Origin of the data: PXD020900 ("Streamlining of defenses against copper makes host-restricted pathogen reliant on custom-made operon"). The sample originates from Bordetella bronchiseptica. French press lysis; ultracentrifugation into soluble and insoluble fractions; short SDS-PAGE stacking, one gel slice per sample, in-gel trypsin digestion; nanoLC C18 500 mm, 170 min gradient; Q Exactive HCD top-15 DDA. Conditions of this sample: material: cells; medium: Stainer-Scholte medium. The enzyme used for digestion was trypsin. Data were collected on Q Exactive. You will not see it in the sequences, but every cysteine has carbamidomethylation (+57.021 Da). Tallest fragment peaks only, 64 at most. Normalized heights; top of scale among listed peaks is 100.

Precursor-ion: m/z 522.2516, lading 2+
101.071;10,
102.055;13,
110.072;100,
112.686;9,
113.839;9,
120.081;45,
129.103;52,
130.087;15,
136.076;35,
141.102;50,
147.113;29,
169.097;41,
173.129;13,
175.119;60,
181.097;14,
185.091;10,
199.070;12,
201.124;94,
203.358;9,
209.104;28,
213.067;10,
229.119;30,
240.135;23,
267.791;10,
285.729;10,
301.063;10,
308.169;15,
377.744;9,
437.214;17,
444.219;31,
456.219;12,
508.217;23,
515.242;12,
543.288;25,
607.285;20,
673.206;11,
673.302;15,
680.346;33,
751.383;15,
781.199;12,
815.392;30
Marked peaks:
102.055,immonium E
110.072,immonium H
175.119,y1
201.124,a2
229.119,b2
437.214,b4
444.219,y4-CH4SO
456.219,y8-NH3++
508.217,y4
543.288,y5-CH4SO
607.285,y5
680.346,y6-CH4SO
751.383,y7-CH4SO
815.392,y7
ID: DIAHVGM(ox)ER (99%)
Modified residues: oxidation on M7
Calculated monoisotopic mass: 1042.4866 Da
Bond coverage: 4 of 8
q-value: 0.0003
From protein: site-specific DNA-methyltransferase (adenine-specific) (BB0912, A0A0H3LJK0)
Protein positions: 458-466
Organism: Bordetella bronchiseptica